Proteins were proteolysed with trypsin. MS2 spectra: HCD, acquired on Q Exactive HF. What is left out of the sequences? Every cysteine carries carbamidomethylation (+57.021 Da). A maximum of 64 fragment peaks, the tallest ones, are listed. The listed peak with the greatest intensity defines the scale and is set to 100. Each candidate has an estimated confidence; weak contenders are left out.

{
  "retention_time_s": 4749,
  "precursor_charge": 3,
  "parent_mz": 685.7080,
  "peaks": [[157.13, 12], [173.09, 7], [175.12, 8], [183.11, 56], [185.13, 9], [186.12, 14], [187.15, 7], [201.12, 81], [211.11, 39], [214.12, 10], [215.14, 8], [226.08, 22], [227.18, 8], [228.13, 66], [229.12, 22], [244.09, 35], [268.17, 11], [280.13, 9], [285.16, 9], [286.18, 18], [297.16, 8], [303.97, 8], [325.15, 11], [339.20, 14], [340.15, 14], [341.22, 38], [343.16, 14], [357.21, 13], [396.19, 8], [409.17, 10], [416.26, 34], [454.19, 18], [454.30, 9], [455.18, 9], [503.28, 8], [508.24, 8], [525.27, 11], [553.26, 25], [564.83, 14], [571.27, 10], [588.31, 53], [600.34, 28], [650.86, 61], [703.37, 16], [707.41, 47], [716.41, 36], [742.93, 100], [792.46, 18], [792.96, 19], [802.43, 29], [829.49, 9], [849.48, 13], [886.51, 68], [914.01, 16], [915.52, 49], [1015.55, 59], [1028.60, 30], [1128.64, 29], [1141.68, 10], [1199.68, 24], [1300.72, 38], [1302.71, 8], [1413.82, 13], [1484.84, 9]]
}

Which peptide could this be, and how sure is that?
EVENVAITALEGLKGDLAGR
Estimated confidence: 0.99

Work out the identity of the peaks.
175.12	y1 +R
416.26	y4 +LAG
588.31	y6 +GD
716.41	y7 +K
829.49	y8 +L
886.51	y9 +G
1015.55	y10 +E
1128.64	y11 +L
564.83	y11(2+)
1199.68	y12 +A
600.34	y12(2+)
1300.72	y13 +T
650.86	y13(2+)
1413.82	y14 +I
707.41	y14(2+)
1484.84	y15 +A
742.93	y15(2+)
792.46	y16(2+) +V
849.48	y17(2+) +N
914.01	y18(2+) +E
229.12	b2 +EV
571.27	b5 +ENV
211.11	b2-H2O
340.15	b3-H2O
454.19	b4-H2O
455.18	b4-NH3
553.26	b5-H2O
201.12	a2
157.13	int AI-CO
173.09	int TA
185.13	int AI
186.12	int KG
187.15	int IT-CO
214.12	int NV
215.14	int IT
226.08	int EN-H2O
244.09	int EN
268.17	int AIT-H2O
285.16	int NVA
286.18	int AIT
325.15	int VEN-H2O
343.16	int VEN
357.21	int AITA
792.96	y16(2+) isotope
Likely also present: LNIIIVAEGAIDK/2 at m/z 684.91, with b2 228.13, b3 341.22, b4 454.30, y5 503.28, y7 703.37, y8 802.43, y9 915.52, y10 1028.60, y11 1141.68